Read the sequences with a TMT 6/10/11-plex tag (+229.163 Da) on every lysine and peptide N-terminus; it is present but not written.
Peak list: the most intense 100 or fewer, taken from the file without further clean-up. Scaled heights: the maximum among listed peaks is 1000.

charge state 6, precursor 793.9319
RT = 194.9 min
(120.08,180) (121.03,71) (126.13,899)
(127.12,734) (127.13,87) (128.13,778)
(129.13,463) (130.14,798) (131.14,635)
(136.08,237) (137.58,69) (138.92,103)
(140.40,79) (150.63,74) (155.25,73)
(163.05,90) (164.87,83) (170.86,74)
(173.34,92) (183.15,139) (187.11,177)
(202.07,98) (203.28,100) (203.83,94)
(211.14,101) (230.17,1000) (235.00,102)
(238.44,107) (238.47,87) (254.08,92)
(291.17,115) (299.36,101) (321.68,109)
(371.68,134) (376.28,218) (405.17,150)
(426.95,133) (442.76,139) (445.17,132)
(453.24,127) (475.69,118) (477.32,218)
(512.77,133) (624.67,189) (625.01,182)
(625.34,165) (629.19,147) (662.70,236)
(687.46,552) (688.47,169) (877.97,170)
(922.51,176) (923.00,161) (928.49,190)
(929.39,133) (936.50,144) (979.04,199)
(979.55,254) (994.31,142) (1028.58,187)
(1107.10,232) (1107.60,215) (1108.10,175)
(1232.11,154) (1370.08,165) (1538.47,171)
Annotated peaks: [(376.28, "y(1)"), (477.32, "y(2)"), (687.46, "y(4)"), (442.76, "b(6)++"), (936.50, "b(15)++"), (624.67, "b(15)+++"), (1107.10, "b(18)++"), (120.08, "imm. F"), (136.08, "imm. Y"), (230.17, "whole tag"), (126.13, "reporter ion"), (127.12, "reporter ion"), (127.13, "reporter ion"), (128.13, "reporter ion"), (129.13, "reporter ion"), (130.14, "reporter ion"), (131.14, "reporter ion"), (625.01, "b(15)+++ 13C"), (625.34, "b(15)+++ 13C2"), (688.47, "y(4) 13C"), (1107.60, "b(18)++ 13C"), (1108.10, "b(18)++ 13C2")]
Shortlist:
  RAQEAVVNGRPFSETLVEVLYNINEQLQTDDVDVPLTK 60%
Neutral mass: 4757.548 Da

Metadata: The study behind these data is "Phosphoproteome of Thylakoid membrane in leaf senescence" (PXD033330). The sample material stems from Arabidopsis thaliana. Enzyme used for proteolysis: trypsin. MS/MS acquired on Q Exactive.